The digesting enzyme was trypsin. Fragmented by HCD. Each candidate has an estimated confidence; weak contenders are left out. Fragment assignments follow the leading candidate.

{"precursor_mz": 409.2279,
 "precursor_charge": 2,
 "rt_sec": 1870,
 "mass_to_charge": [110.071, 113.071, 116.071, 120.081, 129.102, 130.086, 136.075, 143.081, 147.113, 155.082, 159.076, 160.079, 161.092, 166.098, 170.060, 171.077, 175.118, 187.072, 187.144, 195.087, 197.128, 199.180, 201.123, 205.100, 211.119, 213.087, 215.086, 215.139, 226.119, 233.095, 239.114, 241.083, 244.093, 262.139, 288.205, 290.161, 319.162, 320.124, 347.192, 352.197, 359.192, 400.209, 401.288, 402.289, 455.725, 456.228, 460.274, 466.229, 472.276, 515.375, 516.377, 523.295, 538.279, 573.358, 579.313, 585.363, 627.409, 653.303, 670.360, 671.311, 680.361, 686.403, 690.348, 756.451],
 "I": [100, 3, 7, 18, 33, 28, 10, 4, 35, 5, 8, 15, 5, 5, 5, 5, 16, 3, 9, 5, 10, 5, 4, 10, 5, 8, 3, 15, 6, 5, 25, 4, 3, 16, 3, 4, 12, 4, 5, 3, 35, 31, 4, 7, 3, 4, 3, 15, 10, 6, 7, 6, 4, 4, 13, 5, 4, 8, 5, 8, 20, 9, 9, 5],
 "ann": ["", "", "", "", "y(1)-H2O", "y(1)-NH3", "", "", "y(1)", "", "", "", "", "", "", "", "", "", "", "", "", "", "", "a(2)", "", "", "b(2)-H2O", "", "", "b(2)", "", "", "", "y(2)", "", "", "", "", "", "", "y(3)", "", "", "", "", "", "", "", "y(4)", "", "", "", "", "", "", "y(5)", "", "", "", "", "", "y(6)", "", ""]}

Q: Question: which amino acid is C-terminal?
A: Lysine (K)

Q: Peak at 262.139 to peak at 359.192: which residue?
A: The gap equals 97.053 and corresponds to proline (P), which has a residue mass of 97.053.

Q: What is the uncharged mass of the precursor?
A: Take the m/z, subtract 1.00728, multiply what remains by 2, and you get 816.441 Da.

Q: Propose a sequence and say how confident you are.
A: MTILPDK
Posterior probability: 99%

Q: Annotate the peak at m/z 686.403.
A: The peak at m/z 686.403 is y(6): the last 6 residues (TILPDK), charge 1+.

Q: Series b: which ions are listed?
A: b2.